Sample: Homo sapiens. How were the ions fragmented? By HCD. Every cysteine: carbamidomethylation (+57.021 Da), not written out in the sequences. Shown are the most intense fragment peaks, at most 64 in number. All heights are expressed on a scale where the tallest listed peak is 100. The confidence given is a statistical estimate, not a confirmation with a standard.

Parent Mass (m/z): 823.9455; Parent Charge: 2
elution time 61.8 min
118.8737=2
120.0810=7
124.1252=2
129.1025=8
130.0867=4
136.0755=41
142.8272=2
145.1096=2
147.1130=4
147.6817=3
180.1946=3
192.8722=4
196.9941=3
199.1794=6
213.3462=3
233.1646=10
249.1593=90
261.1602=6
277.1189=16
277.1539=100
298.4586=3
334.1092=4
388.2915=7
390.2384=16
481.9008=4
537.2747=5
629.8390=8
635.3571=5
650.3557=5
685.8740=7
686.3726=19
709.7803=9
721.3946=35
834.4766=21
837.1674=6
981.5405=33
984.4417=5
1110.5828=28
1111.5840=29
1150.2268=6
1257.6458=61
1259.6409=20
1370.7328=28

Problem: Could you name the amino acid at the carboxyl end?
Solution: K (lysine).

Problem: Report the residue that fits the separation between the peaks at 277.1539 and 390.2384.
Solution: The difference is 113.0845, which corresponds to leucine or isoleucine (L/I), residue mass 113.0841.

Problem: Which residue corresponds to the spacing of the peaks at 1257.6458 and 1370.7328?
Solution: The distance between the peaks is 113.0870, which fits the residue mass of leucine or isoleucine (L/I), 113.0841.

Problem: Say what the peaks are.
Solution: 147.11: y_1 +K; 388.29: y_3 +LK; 721.39: y_6 +SMD; 834.48: y_7 +L; 981.54: y_8 +F; 1110.58: y_9 +E; 1257.65: y_10 +F; 1370.73: y_11 +I; 685.87: y_11^2; 277.15: b_2 +YL; 390.24: b_3 +I; 129.10: y_1-H2O; 130.09: y_1-NH3; 249.16: a_2; 233.16: int(IF-CO); 261.16: int(IF); 277.12: int(FE); 334.11: int(SMD); 120.08: immonium F; 136.08: immonium Y; 1111.58: y_9 M+1

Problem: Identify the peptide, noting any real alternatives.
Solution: YLIFEFLSMDLKK (confidence 99%)

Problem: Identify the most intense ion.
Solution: The ion observed at m/z 277.1539 is b_2. It represents the first 2 residues (YL), charge 1+.

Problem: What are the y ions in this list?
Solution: y1, y3, y6, y7, y8, y9, y10 and y11.

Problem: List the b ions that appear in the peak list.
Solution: b2 and b3.